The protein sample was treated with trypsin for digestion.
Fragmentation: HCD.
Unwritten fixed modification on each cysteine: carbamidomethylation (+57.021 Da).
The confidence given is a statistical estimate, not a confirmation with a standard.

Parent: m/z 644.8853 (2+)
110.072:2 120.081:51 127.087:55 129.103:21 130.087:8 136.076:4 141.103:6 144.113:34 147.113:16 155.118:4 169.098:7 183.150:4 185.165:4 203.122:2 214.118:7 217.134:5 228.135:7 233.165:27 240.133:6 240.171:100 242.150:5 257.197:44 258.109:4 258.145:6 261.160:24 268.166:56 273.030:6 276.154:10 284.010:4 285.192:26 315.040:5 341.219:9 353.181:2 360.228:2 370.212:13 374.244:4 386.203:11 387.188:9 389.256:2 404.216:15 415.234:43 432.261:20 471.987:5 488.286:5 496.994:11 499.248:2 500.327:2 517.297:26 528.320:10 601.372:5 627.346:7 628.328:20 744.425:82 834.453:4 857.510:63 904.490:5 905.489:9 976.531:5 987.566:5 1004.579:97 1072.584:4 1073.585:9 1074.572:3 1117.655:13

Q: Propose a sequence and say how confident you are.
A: [Carbamyl]-KLFLVQLQEK
Assignment confidence: fairly confident
Competing matches: K[Carbamyl]LFLVQLQEK [doubtful]
The doubt is over which residue is modified.

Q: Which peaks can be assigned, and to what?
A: y8 1004.579 | y6 744.425 | y7 857.510 | b2-NH3 268.166 | F immonium 120.081 | a2 257.197 | b3-NH3 415.234 | a1 144.113 | int(LF-CO) 233.165 | y4 517.297 | b2 285.192 | int(LF) 261.160 | y1-H2O 129.103 | b3 432.261 | y5-NH3 628.328 | y1 147.113 | y3 404.216 | y9 1117.655 | int(QLQ) 370.212 | y3-H2O 386.203 | b4-NH3 528.320 | y2 276.154 | y3-NH3 387.188 | int(LVQ) 341.219 | y1-NH3 130.087 | y5-H2O 627.346 | int(VQ) 228.135 | y2-H2O 258.145 | int(FLVQ) 488.286 | int(QL) 242.150 | int(QE) 258.109 | int(LFL) 374.244 | int(FLV) 360.228 | int(QLQE) 499.248

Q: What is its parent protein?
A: Cleavage and polyadenylation specificity factor subunit 5 (NUDT21, O43809), residues 173 to 182.

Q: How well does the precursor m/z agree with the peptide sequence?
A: Calculated m/z: 644.8848; error: +0.8 ppm.

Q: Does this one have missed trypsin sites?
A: Yes; the enzyme missed 1, after K1.